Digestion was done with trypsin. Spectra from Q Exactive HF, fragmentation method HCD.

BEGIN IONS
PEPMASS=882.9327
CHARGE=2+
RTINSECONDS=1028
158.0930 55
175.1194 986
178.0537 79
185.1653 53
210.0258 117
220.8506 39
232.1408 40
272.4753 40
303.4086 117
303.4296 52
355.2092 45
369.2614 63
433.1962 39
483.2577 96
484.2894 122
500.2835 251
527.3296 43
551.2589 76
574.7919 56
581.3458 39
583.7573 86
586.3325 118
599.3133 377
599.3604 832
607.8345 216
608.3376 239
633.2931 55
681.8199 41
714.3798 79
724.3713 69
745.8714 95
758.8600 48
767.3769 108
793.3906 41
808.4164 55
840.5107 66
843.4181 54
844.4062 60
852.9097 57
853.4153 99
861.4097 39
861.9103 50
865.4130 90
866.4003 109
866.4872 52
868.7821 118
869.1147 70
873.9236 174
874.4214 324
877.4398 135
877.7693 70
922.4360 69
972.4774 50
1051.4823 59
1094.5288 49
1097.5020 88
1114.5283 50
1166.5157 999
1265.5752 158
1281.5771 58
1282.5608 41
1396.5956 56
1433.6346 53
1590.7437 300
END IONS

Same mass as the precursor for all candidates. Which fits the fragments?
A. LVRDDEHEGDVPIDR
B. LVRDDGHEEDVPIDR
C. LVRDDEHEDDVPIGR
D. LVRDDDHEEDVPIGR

B.

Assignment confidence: confident
Peak annotations: 1166.5157 = b10; 175.1194 = y1; 599.3604 = y5; 599.3133 = b5; 874.4214 = precursor-NH3²⁺; 1590.7437 = b14; 500.2835 = y4; 873.9236 = precursor-H2O²⁺; 1265.5752 = b11; 484.2894 = b4; 483.2577 = y4-NH3; 583.7573 = b10²⁺; 714.3798 = y6; 922.4360 = b8; 369.2614 = b3; 1051.4823 = b9; 1281.5771 = y11; 1396.5956 = y12; 158.0930 = y1-NH3; 633.2931 = b11²⁺; 843.4181 = y7; 185.1653 = a2; 972.4774 = y8; 793.3906 = b7; 681.8199 = b12²⁺; 581.3458 = y5-H2O